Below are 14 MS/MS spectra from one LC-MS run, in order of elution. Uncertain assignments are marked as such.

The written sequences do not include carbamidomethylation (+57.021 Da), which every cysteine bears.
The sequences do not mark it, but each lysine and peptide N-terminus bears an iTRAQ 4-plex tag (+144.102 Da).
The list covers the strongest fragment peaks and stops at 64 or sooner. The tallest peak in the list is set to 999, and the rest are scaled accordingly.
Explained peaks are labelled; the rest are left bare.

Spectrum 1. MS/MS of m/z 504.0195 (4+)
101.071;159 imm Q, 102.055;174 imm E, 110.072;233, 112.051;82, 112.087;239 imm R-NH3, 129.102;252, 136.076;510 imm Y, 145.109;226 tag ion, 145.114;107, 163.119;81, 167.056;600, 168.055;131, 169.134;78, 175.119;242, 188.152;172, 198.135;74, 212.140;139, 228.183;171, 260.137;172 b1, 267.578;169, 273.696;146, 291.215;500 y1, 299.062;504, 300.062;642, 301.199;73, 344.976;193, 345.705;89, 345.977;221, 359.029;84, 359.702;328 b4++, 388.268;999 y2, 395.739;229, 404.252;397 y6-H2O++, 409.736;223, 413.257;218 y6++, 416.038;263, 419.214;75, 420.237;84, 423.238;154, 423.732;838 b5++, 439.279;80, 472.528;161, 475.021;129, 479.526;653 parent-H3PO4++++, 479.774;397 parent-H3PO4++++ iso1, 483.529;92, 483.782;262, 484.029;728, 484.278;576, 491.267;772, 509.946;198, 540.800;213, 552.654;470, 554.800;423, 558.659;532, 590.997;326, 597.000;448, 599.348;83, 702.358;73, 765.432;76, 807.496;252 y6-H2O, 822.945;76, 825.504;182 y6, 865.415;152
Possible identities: {"N[+0.9840]GKEQY[+79.9663]VPPRSPK": "weak"}

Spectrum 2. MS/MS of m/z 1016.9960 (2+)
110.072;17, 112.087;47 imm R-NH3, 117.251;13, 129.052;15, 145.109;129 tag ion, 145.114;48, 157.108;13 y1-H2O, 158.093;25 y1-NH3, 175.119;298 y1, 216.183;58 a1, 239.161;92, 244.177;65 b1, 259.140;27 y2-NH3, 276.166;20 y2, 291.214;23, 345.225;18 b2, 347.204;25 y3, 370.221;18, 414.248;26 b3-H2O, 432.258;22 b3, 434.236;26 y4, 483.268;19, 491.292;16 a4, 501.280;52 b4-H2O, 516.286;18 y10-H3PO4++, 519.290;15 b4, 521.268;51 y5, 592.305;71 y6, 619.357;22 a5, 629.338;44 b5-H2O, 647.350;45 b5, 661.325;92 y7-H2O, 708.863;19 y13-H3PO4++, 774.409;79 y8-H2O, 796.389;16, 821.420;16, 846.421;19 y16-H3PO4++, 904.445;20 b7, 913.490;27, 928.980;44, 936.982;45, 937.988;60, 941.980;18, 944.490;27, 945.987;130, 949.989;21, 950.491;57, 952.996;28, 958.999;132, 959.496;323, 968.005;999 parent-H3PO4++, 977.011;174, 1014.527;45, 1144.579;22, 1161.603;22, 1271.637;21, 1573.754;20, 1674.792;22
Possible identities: {"VTSSQQQ[+0.9840]T[+79.9663]RISASSATR": "weak", "VTSSQQ[+0.9840]QT[+79.9663]RISASSATR": "very weak", "VTSSQQQTRIS[+79.9663]ASSATR with an M+1 precursor": "very weak"}
Taxon: Mus musculus

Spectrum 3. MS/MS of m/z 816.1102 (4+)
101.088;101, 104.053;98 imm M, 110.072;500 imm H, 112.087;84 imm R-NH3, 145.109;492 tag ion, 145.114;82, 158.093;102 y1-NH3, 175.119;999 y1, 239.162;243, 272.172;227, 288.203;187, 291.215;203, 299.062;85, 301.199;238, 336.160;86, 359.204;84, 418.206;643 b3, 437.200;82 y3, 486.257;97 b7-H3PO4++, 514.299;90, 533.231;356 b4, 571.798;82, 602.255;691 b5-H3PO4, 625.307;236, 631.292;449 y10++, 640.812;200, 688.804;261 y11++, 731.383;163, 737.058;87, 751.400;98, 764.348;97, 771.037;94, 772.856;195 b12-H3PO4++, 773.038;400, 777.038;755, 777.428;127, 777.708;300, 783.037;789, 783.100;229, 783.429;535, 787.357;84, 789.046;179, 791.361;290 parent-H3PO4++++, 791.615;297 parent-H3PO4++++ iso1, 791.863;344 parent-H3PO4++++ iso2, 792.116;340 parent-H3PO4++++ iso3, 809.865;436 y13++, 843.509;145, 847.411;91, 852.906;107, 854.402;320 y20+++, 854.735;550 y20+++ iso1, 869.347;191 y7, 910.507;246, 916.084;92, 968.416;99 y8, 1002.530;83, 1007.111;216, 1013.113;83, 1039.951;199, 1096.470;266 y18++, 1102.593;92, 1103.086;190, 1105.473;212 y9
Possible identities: {"GTDDS[+79.9663]PKNSQEDLQ[+0.9840]DRHVSSEEMMR with an M+1 precursor": "moderate", "GTDDS[+79.9663]PKNSQEDLQDRHVSSEEMMR with an M+2 precursor": "very weak"}
Either deamidation, or the instrument picked a heavier isotope.

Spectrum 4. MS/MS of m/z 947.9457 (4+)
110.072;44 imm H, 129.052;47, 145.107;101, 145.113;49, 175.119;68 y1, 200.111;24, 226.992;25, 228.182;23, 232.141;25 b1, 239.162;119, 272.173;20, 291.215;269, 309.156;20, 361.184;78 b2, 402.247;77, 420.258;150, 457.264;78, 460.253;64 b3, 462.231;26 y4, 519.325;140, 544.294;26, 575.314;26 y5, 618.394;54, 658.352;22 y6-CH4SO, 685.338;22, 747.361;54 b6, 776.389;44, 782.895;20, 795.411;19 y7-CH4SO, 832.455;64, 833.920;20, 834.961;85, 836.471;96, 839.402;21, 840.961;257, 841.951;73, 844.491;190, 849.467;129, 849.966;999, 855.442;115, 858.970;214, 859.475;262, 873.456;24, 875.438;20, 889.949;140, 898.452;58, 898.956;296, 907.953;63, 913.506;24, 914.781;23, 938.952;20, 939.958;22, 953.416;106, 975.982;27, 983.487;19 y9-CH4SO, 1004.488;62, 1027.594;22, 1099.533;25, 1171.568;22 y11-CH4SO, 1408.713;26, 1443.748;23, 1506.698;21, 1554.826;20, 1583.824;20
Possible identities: {"SEVTGETSLEKNGQEAGPAT[+79.9663]PTSTTSHM[+15.9949]LASER with an M+1 precursor": "very weak", "SEVTGETS[+79.9663]LEKNGQEAGPATPTSTTSHM[+15.9949]LASER with an M+1 precursor": "very weak", "SEVTGETSLEKNGQEAGPATPTSTTS[+79.9663]HM[+15.9949]LASER with an M+1 precursor": "very weak", "SEVTGETSLEKNGQEAGPATPTS[+79.9663]TTSHM[+15.9949]LASER with an M+1 precursor": "very weak"}
Localization is not certain.

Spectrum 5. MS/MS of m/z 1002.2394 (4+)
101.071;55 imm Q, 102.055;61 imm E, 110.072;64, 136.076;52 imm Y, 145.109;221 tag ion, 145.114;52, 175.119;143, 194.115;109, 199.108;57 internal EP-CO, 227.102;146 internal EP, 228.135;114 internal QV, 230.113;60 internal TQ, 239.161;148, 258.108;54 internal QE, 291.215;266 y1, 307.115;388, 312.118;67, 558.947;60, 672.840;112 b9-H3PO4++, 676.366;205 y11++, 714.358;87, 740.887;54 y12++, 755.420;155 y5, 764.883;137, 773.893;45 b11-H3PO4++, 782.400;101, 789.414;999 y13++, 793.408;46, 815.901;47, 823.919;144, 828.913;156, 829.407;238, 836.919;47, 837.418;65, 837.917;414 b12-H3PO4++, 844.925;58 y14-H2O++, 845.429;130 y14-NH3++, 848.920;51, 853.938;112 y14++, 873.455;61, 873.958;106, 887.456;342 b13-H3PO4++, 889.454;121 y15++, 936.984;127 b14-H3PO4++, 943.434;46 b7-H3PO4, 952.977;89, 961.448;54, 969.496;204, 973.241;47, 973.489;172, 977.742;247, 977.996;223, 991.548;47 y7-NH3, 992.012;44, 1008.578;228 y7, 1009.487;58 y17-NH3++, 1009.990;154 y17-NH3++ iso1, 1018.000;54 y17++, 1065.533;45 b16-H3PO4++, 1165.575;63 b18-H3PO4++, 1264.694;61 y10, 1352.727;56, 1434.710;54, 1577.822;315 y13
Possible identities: {"QDS[+79.9663]NRSEKETTQVVQEAEPESGAQPRPGYFK with an M+1 precursor": "weak", "QDSNRS[+79.9663]EKETTQVVQEAEPESGAQPRPGYFK with an M+1 precursor": "very weak", "QDSNRSEKETT[+79.9663]QVVQEAEPESGAQPRPGYFK with an M+1 precursor": "very weak", "QDSNRSEKET[+79.9663]TQVVQEAEPESGAQPRPGYFK with an M+1 precursor": "very weak"}
Localization is not certain.
Taxon: Mus musculus

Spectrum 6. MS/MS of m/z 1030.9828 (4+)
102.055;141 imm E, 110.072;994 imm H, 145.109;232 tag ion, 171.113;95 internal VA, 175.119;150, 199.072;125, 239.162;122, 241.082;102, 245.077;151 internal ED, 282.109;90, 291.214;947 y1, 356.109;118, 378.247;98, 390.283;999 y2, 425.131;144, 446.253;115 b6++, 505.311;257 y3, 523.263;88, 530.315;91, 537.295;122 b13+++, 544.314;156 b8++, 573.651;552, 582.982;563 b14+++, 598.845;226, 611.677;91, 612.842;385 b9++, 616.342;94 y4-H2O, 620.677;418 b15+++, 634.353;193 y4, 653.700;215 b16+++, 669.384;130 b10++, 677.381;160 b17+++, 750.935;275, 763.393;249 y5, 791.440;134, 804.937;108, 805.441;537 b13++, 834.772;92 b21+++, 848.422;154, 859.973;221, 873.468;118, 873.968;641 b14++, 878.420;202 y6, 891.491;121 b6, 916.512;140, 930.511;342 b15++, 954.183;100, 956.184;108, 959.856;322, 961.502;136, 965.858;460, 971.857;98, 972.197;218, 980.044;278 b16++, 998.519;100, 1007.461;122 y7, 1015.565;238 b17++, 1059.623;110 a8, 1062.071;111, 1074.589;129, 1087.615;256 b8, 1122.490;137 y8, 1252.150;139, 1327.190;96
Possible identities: {"LKCGSGPVHISGQHLVAVEEDAES[+79.9663]EDEDEEDVK with an M+1 precursor": "very strong"}
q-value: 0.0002 | Taxon: Mus musculus | Order not fixed by the main ion series: L1-G6, P7-V8, S11-Q13, V18-D21, A22-E25

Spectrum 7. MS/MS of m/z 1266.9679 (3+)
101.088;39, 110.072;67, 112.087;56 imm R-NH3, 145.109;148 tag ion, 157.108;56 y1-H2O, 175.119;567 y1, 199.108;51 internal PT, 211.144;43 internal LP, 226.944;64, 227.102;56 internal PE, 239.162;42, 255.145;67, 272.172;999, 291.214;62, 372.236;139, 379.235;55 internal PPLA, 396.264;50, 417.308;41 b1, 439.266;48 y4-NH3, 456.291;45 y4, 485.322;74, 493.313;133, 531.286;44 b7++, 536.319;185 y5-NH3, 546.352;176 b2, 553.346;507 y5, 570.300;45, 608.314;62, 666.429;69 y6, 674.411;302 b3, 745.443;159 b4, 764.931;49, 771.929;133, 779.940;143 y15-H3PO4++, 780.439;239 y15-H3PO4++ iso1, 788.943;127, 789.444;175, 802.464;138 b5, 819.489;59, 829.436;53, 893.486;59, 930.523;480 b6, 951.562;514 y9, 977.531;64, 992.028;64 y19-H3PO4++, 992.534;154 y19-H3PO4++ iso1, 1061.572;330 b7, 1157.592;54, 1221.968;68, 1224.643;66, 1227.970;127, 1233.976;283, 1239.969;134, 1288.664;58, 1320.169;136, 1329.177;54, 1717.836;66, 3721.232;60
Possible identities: {"KEQAGQMPETAAGEPTPEPPRTSS[+79.9663]PTSLPPLAR with an M+2 precursor": "weak", "KEQAGQMPETAAGEPT[+79.9663]PEPPRTSSPTSLPPLAR with an M+2 precursor": "very weak", "KEQAGQMPETAAGEPTPEPPRTS[+79.9663]SPTSLPPLAR with an M+2 precursor": "very weak"}
Localization is not certain.

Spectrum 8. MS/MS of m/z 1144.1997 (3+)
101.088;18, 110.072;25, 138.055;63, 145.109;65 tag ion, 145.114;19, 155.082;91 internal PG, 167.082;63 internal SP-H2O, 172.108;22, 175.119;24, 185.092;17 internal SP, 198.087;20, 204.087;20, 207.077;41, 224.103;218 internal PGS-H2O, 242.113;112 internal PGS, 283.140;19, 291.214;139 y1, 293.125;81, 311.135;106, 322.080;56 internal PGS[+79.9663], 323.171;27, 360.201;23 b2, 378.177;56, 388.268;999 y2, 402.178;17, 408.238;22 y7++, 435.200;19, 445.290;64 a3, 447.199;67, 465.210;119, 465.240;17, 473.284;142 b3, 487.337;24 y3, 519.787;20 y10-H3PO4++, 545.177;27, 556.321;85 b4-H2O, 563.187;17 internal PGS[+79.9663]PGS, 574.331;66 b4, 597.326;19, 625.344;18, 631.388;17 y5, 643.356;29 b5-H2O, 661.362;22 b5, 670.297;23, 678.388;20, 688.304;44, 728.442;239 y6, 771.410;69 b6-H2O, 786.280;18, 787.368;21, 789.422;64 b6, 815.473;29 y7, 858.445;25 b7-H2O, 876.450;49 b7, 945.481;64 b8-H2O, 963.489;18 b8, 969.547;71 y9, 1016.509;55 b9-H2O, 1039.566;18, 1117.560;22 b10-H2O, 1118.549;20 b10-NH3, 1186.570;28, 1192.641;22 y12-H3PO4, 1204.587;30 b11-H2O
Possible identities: {"TNLTSQSSATSLPGS[+79.9663]PGSPGSPGS[+79.9663]PGSPGSVPK with an M+2 precursor": "very weak", "TNLTSQSSATSLPGSPGSPGS[+79.9663]PGS[+79.9663]PGSPGSVPK with an M+2 precursor": "very weak", "TNLTSQSSATSLPGSPGS[+79.9663]PGSPGS[+79.9663]PGSPGSVPK with an M+2 precursor": "very weak", "TNLTSQSSAT[+79.9663]SLPGSPGSPGSPGS[+79.9663]PGSPGSVPK with an M+2 precursor": "very weak"}
Localization is not certain.

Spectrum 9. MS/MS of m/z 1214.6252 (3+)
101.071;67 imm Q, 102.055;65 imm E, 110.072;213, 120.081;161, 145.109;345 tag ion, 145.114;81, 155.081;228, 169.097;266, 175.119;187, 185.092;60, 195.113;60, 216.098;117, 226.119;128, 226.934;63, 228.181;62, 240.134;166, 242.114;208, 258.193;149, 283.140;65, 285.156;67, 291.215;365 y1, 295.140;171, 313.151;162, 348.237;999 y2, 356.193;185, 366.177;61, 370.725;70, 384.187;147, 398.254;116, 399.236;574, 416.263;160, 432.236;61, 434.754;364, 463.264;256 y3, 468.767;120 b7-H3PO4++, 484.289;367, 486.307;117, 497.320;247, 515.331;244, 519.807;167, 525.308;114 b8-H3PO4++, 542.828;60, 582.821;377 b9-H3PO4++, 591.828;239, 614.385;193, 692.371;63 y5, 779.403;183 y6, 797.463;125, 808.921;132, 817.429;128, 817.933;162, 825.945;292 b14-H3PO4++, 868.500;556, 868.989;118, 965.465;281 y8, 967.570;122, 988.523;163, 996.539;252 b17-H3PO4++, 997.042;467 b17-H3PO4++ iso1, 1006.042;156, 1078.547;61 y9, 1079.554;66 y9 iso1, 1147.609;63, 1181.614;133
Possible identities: {"RAQRPNS[+79.9663]LDLSATNILDGSSIQIGESTQDGK with an M+2 precursor": "strong"}
Taxon: Mus musculus | Order not fixed by the main ion series: R1-Q22, G24-E25, T27-Q28

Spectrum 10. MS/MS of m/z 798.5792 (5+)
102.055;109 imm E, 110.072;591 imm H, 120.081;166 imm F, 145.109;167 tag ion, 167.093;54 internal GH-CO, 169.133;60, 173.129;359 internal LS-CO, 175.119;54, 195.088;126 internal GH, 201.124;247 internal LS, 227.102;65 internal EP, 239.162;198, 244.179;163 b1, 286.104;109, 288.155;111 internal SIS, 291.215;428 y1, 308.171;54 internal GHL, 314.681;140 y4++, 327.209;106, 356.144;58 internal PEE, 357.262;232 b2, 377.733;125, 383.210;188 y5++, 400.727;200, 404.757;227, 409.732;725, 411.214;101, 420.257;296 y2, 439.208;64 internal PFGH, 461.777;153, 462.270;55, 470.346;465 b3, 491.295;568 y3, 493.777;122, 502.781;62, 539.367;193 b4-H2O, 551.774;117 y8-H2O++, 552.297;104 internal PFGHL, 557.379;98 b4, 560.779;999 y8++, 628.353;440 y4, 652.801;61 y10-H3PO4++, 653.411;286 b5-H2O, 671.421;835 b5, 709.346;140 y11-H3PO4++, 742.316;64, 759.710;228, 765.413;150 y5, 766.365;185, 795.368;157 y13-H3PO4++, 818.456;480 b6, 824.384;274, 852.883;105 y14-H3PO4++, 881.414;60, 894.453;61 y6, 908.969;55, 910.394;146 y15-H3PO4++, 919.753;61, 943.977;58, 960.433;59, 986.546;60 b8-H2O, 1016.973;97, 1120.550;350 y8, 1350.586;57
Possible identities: {"VILSNM[+15.9949]VSISSEPFGHLVDDGDIS[+79.9663]DPEEHHAEK with an M+1 precursor": "very strong"}
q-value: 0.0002 | Taxon: Mus musculus | Order not fixed by the main ion series: V7-D25, P26-E27

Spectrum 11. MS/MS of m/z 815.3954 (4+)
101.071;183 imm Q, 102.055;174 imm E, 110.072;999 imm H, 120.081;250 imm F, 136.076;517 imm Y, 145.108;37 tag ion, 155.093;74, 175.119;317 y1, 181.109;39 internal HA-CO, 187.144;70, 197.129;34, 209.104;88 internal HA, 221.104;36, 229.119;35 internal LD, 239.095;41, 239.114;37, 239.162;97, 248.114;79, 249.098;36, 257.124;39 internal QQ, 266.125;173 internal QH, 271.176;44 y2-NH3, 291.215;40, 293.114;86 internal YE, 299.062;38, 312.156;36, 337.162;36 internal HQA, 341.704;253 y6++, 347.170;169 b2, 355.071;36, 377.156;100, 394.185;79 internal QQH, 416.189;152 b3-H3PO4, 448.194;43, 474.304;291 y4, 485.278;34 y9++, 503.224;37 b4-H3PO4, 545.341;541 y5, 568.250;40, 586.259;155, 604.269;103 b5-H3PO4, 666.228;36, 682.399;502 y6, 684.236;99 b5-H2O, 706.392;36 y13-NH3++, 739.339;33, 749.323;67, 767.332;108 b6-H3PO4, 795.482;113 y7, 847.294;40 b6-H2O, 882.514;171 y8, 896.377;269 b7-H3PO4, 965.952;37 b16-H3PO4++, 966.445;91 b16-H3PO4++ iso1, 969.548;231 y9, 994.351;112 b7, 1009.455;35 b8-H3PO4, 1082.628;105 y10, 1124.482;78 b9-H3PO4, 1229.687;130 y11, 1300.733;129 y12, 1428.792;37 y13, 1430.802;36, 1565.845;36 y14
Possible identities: {"SDS[+79.9663]STYELDTIQQHQAFLSSLHASVLR with an M+1 precursor": "moderate", "SDSS[+79.9663]TYELDTIQQHQAFLSSLHASVLR with an M+1 precursor": "very weak"}
Localization is not certain.
Taxon: Mus musculus

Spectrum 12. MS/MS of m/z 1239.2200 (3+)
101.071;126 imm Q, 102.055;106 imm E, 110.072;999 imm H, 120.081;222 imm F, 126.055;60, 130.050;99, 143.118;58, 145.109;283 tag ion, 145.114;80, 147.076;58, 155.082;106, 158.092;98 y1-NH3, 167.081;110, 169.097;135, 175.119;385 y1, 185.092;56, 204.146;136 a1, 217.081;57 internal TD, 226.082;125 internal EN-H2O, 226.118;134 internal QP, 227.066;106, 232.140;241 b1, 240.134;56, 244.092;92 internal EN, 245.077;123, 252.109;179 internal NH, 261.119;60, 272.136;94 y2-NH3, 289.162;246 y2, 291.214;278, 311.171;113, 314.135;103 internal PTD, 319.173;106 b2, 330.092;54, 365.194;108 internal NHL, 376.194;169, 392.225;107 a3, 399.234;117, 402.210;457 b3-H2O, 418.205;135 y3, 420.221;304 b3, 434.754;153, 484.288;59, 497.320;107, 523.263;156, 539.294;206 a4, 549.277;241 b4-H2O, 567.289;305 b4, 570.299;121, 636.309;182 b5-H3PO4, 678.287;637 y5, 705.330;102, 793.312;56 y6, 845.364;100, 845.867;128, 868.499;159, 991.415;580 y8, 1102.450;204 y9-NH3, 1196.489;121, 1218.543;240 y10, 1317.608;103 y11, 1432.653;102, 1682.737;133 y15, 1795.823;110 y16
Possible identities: {"SSTFS[+79.9663]SFDNDIENHLIGGHNVVQPTDMEENR with an M+2 precursor": "moderate", "SSTFSS[+79.9663]FDNDIENHLIGGHNVVQPTDMEENR with an M+2 precursor": "very weak", "SSTFS[+79.9663]SFDNDIEN[+0.9840]HLIGGHNVVQPTDMEENR with an M+1 precursor": "very weak", "SSTFS[+79.9663]SFDN[+0.9840]DIENHLIGGHNVVQPTDMEENR with an M+1 precursor": "very weak"}
Taxon: Mus musculus

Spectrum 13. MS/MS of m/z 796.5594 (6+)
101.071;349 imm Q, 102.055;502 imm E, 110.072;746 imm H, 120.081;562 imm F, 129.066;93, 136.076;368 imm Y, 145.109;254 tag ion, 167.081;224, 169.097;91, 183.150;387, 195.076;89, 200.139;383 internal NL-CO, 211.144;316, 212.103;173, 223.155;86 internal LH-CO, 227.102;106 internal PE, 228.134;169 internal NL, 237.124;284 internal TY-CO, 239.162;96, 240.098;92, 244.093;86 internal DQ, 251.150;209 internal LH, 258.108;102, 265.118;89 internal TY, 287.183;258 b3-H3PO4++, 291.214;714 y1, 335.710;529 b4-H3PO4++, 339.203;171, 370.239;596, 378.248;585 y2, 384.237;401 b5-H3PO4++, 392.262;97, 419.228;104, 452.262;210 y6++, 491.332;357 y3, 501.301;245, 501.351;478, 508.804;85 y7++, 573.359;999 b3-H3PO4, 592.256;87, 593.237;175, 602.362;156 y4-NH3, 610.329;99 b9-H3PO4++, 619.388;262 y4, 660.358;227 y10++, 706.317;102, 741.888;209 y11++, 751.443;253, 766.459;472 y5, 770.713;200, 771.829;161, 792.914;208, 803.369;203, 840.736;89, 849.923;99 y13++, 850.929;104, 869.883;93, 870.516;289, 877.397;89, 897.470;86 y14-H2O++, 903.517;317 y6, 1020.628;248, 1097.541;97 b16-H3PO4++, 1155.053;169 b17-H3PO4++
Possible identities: {"SKS[+79.9663]PPPPEEEAKDEEEDQTLVNLDTYTSDLHFQISK with an M+1 precursor": "strong"}
Taxon: Mus musculus | Order not fixed by the main ion series: S1-L23, D24-T25, T27-D29

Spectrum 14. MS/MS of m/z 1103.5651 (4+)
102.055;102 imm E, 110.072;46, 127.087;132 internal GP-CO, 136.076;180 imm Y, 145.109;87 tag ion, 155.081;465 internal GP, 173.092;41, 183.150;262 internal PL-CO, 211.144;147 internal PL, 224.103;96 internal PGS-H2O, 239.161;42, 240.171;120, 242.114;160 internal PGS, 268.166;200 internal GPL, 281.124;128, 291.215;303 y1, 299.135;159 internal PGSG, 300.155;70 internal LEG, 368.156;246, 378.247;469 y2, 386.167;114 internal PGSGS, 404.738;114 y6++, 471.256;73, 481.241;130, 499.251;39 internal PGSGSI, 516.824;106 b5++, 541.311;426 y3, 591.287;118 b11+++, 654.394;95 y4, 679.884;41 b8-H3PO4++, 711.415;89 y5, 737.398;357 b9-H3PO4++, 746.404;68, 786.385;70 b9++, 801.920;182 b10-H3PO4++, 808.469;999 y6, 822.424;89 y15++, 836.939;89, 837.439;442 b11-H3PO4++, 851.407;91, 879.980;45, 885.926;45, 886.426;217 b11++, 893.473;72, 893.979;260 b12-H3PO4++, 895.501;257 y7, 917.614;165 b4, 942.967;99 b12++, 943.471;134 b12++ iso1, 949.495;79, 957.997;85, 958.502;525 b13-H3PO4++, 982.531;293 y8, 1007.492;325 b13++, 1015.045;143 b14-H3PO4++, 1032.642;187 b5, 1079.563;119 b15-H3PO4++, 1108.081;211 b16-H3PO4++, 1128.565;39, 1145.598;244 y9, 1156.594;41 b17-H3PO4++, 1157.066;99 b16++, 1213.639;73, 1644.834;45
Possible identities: {"KKLDDQS[+79.9663]EDEALELEGPLIMPGSGSIYSSPGLYSK with an M+1 precursor": "very strong"}
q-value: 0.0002 | Taxon: Mus musculus | Order not fixed by the main ion series: K1-D4, Q6-D9, E10-A11, L14-G16, P17-M20, P21-I26

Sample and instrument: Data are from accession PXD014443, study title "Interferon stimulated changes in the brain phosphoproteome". Origin (species): Mus musculus. The study asks how type I interferon (IFN-α) changes protein phosphorylation in the brain. Primary mouse microglia and astrocytes were treated with IFN-α for 0, 5, 15 and 30 min, and cerebella of transgenic GIFN39 mice with brain-targeted IFN-α production were compared with wild-type mice. Conditions were multiplexed with isobaric labels, and peptides were split into phospho-enriched and non-phosphorylated populations with HILIC fractionation. The protease here was trypsin. Measurements were performed with Q Exactive as the instrument.